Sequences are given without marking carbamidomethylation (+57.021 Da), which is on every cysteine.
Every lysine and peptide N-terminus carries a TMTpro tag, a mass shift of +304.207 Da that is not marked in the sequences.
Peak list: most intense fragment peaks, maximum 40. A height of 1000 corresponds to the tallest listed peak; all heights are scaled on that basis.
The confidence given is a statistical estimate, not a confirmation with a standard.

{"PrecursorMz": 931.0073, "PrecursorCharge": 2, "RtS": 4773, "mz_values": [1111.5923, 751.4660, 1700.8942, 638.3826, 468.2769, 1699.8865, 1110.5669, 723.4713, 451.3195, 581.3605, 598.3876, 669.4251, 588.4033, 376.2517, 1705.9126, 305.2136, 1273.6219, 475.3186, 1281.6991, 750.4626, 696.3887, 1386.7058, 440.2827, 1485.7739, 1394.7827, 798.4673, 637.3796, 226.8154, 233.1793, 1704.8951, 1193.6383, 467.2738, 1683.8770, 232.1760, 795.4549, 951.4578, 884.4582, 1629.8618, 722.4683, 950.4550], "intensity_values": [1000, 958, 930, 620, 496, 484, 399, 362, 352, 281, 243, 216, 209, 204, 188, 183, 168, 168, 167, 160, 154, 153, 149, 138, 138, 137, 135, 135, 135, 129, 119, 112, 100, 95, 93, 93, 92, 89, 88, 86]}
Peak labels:
| m/z | ion |
|---|---|
| 884.4582 | y7 |
| 1110.5669 | y9 |
| 1273.6219 | y10 |
| 1386.7058 | y11 |
| 1485.7739 | y12 |
| 376.2517 | b1 |
| 475.3186 | b2 |
| 588.4033 | b3 |
| 751.4660 | b4 |
| 723.4713 | a4 |
| 305.2136 | tag ion |
First choice: AVLYPEYVQTFAR, 90%
Precursor error: -5.7 ppm; Explained intensity: 30%; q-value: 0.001; Observed mass: 1860.000 Da; Order taken from the database: P5-E6, Y7-R13
Further peaks fit a co-eluting peptide: YLGLPSEEAFK, charge 2, m/z 931.53; its peaks: y1 451.3195, b2 581.3605, y2 598.3876, b3 638.3826, y3 669.4251, y4 798.4673, y7 1111.5923, b8 1193.6383, y9 1281.6991, y10 1394.7827

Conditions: Enzyme used for proteolysis: trypsin. Acquisition instrument: Orbitrap Fusion Lumos.